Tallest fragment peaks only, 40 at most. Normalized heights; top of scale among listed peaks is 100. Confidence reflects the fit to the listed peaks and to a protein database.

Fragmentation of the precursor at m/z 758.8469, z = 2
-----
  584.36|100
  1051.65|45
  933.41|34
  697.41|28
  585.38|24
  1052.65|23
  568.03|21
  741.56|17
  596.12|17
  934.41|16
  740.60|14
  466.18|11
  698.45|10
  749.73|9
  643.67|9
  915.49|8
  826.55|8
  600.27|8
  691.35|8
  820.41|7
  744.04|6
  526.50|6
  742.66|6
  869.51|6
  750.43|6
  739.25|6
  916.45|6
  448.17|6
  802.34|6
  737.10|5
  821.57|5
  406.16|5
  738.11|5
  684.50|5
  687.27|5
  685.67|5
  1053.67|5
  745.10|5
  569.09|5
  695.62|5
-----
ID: AC[+57.0215]SM[+15.9949]PQELPQSPR
Probability: 99%
Molecular formula: C61H101N19O22S2
Share of listed intensity explained: 68%
Backbone bonds with an ion: 5 of 12
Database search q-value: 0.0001
Protein: Ubiquitin carboxyl-terminal hydrolase MINDY-1 (MINDY1, Q8N5J2)
Organism: Homo sapiens
Residues whose order the peaks leave open: A1-C2, S3-M4, P5-Q6, P9-R13
Peak labels: 448.17 [b4-H2O] | 466.18 [b4] | 526.50 [y9++] | 584.36 [y5] | 585.38 [y5 iso1] | 643.67 [y11++] | 691.35 [b6] | 697.41 [y6] | 698.45 [y6 iso1] | 749.73 [parent-H2O++] | 802.34 [b7-H2O] | 820.41 [b7] | 826.55 [y7] | 915.49 [b8-H2O] | 933.41 [b8] | 934.41 [b8 iso1] | 1051.65 [y9] | 1052.65 [y9 iso1]

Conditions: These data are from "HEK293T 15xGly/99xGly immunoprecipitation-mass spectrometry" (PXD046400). Origin (species): Homo sapiens. Conditions of this sample: strain: HEK293T; material: cells; extract: anti-HA immunoprecipitate. The protease here was trypsin. Instrument = LTQ Orbitrap Elite; fragmentation = CID. Expect fragment mass errors of up to 0.5 m/z.